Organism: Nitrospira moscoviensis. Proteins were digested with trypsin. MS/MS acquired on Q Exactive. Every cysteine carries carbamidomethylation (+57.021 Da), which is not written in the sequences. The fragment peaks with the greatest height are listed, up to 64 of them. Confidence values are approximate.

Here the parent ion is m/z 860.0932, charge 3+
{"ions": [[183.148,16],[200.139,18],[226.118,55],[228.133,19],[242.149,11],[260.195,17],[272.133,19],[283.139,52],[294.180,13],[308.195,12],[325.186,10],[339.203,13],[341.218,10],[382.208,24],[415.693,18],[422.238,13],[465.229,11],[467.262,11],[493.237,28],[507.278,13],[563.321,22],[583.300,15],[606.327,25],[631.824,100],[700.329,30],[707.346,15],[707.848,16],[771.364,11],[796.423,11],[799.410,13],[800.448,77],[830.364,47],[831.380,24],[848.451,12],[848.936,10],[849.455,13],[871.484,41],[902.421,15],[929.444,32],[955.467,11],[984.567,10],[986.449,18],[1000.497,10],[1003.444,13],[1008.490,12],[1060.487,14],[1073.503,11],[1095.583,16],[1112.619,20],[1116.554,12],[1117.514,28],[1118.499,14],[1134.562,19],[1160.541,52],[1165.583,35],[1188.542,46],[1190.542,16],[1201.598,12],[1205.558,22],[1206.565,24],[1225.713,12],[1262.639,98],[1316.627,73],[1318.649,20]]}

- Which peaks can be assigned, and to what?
  y2 (260.20), y5 (563.32), y8 (955.47), y10 (1165.58), y10 2+ (583.30), y11 (1262.64), y11 2+ (631.82), b2 (272.13), b7 (830.36), b7 2+ (415.69), b8 (929.44), b8 2+ (465.23), b9 (1060.49), b10 (1117.51), b11 (1188.54), b12 (1316.63), b13 2+ (707.35), b18 2+ (1008.49), a11 (1160.54), AK internal (200.14), IN internal (228.13), PPI internal (308.20), PIN internal (325.19), PPIN internal (422.24), PPINYD internal (700.33), b13 2+ 13C (707.85)

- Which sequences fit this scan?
  DRPAFNEVMGAKPPINYDAMTLK (99%)

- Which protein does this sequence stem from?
  DUF262 domain-containing protein (NITMOv2_3340, A0A0K2GFJ8), residues 141 to 163.

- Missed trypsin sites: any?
  None were missed.